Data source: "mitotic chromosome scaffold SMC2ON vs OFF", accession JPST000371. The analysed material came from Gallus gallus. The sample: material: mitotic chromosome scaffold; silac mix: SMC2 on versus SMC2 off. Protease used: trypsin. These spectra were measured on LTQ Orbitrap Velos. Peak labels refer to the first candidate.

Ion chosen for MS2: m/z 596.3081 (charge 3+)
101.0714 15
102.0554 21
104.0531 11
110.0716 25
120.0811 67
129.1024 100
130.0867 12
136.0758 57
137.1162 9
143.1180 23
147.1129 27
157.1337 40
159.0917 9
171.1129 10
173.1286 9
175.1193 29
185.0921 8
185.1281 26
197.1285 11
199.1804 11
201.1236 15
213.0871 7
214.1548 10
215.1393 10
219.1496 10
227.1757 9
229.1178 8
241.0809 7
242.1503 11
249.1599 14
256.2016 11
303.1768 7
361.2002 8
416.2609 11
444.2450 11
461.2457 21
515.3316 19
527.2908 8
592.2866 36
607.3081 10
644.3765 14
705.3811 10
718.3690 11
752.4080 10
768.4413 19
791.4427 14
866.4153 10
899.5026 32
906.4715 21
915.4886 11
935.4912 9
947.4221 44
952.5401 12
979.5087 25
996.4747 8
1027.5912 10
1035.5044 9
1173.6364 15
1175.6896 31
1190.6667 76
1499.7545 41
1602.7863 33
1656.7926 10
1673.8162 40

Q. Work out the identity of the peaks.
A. y1 +R 175.1193, y2 +Q 303.1768, y3 +L 416.2609, y4 +V 515.3316, y5 +E 644.3765, y6 +F 791.4427, y7 +D 906.4715, y8 +E 1035.5044, y13 1602.7863, y14 +A 1673.8162, b2 +IA 185.1281, b5 +ARD 527.2908, b7 +PQ 752.4080, b9 +ED 996.4747, y14-NH3 1656.7926, b6-NH3 607.3081, a2 157.1337, Q immonium 101.0714, E immonium 102.0554, F immonium 120.0811

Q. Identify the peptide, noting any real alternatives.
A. IAARDPQEDFEVLQR
Confidence: 99%

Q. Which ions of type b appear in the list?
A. b2, b5, b7 and b9.

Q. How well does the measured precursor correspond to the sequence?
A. Calculated m/z: 596.3076; error: +0.8 ppm.

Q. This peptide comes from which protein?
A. Mitogen-activated protein kinase kinase kinase kinase (LOC107055388, A0A8V0Y9Q1), residues 8 to 22.